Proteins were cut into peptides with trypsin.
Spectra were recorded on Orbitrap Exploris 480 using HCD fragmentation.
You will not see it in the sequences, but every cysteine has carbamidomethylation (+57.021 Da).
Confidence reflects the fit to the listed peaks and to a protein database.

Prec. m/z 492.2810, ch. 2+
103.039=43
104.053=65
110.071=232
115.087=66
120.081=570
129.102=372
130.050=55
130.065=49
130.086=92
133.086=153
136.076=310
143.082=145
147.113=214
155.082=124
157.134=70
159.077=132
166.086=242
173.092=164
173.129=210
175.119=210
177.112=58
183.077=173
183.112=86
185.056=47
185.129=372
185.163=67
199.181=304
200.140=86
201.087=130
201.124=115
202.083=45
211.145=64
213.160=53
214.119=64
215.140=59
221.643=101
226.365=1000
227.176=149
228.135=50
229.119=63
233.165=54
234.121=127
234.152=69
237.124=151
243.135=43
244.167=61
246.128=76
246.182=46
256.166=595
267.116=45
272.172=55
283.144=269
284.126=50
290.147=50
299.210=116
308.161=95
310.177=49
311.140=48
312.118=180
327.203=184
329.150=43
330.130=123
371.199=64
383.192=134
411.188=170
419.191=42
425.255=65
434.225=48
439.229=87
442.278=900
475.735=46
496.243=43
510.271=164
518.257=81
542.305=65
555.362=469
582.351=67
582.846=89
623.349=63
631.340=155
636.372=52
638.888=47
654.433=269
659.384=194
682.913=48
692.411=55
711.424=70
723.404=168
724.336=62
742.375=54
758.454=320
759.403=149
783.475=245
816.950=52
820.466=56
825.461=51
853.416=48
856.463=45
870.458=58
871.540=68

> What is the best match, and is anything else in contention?
1. EAEVLPGLR, probability 99%

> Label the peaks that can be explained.
y1 175.119 | y4 442.278 | y4++ 221.643 | y5 555.362 | y6 654.433 | y7 783.475 | b2 201.087 | b3 330.130 | y4-NH3 425.255 | b2-H2O 183.077 | b3-H2O 312.118 | b4-H2O 411.188 | a2 173.092

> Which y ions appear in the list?
y1, y4, y5, y6 and y7.